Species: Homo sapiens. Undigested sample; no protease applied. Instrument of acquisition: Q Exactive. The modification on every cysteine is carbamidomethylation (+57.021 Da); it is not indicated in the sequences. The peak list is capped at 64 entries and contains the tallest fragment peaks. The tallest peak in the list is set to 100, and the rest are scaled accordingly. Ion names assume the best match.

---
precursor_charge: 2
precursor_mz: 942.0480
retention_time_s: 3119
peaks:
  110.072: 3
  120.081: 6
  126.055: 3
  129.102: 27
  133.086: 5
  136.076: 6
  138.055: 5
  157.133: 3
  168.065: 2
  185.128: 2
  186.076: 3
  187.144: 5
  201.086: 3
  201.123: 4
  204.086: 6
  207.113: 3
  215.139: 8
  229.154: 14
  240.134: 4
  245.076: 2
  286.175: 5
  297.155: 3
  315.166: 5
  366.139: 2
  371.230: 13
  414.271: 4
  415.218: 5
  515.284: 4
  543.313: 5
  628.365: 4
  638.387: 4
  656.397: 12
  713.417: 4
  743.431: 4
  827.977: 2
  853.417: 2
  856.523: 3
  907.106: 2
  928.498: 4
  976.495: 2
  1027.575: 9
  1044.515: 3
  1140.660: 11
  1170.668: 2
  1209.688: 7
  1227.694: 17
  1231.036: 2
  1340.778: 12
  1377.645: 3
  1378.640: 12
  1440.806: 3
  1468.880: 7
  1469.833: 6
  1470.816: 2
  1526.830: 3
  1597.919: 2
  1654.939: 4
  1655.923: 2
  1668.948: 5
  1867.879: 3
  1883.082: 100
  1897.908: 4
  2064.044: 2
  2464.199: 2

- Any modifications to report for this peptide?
  None.

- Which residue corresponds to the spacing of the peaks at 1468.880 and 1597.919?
  Delta = 129.039; match: glutamate (E) (residue mass 129.043).

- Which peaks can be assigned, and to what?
  229.154 y2, 414.271 y4, 743.431 y7, 856.523 y8, 1170.668 y12, 1468.880 y15, 1597.919 y16, 1668.948 y17, 215.139 b2, 286.175 b3, 415.218 b4, 543.313 b5, 656.397 b6, 713.417 b7, 928.498 b10, 1027.575 b11, 1140.660 b12, 1227.694 b13, 1340.778 b14, 1469.833 b15, 1526.830 b16, 1654.939 b17, 827.977 b17²⁺, 638.387 b6-H2O, 1209.688 b13-H2O, 187.144 a2, 1883.082 p, 297.155 internal EGK-H2O, 315.166 internal EGK, 371.230 internal EKL

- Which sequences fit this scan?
  TLAEKLGGSAVISLEGKPL (0.99)

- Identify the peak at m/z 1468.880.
  Peak at m/z 1468.880, assigned y15: the last 15 residues (KLGGSAVISLEGKPL), charge 1+.